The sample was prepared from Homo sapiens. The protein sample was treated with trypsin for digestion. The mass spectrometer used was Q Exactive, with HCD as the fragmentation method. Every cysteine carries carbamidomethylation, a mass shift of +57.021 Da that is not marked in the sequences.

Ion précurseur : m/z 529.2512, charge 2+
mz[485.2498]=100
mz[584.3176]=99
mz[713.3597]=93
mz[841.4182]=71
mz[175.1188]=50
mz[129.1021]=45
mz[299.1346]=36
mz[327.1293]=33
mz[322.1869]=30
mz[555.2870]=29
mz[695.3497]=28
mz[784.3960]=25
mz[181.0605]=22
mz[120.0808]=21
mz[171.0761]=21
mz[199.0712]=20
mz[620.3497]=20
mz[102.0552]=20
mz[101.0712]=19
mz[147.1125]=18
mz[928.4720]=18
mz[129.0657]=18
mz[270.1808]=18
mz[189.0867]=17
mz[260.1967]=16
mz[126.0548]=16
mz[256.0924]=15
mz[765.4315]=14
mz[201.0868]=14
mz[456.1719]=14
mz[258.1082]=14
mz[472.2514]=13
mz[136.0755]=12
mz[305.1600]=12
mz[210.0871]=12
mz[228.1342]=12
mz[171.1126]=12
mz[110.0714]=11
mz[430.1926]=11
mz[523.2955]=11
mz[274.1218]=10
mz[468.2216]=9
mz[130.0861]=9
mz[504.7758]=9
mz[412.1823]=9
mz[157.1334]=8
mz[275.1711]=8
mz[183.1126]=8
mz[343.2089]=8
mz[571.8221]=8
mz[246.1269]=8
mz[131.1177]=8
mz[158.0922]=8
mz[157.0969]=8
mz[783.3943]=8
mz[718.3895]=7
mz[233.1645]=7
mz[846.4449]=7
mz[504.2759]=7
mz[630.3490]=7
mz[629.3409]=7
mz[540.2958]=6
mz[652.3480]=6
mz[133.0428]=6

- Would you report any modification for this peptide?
  No modification to report.

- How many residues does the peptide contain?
  Number of residues: 9.

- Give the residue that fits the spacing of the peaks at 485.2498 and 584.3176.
  Observed 99.0678, residue mass 99.0684, matched to valine (V).

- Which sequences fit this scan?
  ESGAEVYFR
Certainty: almost certain

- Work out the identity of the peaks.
  * 101.0712 = internal GA-CO
* 102.0552 = a1
* 120.0808 = F immonium
* 129.0657 = internal GA
* 136.0755 = Y immonium
* 158.0922 = y1-NH3
* 175.1188 = y1
* 189.0867 = a2
* 199.0712 = b2-H2O
* 201.0868 = internal AE
* 256.0924 = b3-H2O
* 258.1082 = internal GAE
* 305.1600 = y2-NH3
* 322.1869 = y2
* 327.1293 = b4-H2O
* 456.1719 = b5-H2O
* 468.2216 = y3-NH3
* 485.2498 = y3
* 584.3176 = y4
* 695.3497 = y5-H2O
* 713.3597 = y5
* 784.3960 = y6
* 841.4182 = y7

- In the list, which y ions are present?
  y1, y2, y3, y4, y5, y6 and y7.